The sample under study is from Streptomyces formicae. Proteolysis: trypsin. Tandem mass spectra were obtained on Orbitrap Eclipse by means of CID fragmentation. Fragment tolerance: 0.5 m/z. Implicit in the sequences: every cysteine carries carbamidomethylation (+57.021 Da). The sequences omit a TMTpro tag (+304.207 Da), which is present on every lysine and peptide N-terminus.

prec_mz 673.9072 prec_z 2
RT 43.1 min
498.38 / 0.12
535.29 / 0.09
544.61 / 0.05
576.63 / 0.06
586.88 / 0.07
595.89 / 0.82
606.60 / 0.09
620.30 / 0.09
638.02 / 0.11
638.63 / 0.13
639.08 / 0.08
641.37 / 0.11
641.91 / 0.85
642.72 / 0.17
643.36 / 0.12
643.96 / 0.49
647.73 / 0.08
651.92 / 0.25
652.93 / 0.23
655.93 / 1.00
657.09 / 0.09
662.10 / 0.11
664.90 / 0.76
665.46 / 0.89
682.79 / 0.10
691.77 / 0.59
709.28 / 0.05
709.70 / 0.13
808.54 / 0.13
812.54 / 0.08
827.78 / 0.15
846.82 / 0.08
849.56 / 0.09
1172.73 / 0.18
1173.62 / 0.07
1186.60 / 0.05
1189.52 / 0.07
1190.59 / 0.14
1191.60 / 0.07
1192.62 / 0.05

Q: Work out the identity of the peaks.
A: 498.38 = y4+, 812.54 = y7+ +ASR, 535.29 = b2+ +TE, 606.60 = b3+ +A, 849.56 = b5+ +SR, 1172.73 = b8+ +PIL, 586.88 = b8++, 664.90 = p-H2O++, 1173.62 = b8+ isotope

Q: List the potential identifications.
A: TEASRPILR
Chance of being right: 95%